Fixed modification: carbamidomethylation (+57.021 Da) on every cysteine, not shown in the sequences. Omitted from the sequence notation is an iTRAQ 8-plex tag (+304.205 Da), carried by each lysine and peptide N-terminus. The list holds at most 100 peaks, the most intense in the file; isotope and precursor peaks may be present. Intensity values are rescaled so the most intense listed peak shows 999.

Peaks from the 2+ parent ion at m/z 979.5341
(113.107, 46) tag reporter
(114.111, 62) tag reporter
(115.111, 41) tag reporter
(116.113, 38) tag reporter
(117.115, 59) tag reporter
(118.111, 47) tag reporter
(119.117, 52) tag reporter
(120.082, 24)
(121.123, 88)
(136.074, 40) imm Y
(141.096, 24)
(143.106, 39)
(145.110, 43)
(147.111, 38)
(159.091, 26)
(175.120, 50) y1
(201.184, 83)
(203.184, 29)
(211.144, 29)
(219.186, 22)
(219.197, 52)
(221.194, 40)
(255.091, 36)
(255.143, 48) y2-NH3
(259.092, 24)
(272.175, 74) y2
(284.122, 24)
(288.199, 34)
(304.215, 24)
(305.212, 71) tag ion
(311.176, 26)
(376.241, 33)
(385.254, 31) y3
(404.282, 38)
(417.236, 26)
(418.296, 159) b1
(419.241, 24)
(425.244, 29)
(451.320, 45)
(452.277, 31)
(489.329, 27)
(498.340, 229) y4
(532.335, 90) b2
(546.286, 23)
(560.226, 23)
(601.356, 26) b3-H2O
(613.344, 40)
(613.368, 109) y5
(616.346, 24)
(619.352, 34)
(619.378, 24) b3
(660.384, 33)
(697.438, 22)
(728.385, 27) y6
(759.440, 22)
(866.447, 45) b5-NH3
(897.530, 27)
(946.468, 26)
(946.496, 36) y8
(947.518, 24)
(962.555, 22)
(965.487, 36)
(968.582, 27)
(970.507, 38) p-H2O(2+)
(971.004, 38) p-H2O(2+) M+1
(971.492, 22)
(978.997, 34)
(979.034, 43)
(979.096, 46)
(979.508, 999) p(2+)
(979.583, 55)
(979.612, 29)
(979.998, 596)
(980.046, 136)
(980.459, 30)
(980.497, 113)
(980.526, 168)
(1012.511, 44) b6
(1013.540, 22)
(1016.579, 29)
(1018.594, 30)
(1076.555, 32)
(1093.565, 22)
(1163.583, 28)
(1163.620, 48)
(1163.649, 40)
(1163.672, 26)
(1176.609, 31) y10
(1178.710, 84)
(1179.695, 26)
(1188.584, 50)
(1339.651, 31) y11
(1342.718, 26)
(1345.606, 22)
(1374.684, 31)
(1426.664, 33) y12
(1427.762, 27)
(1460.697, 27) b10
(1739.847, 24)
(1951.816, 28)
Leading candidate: INSYTEFADDILPR
ID confidence: 0.99
Mods: only the fixed ones
Formula: C81[13C]7H136N21[15N]O28
Calculated mass: 1957.0100 Da
Precursor mass error: +22.3 ppm
Intensity explained: 45%
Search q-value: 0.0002
Precursor neutral mass: 1957.054 Da

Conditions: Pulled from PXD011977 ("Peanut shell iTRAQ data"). Sample: Arachis hypogaea. Experimental condition: run type: fraction series; material: shell; extract: high-pH reversed-phase peptide fraction; itraq channels: mixed treatment conditions. Cleaved with trypsin. Note that the instrument was TripleTOF 5600.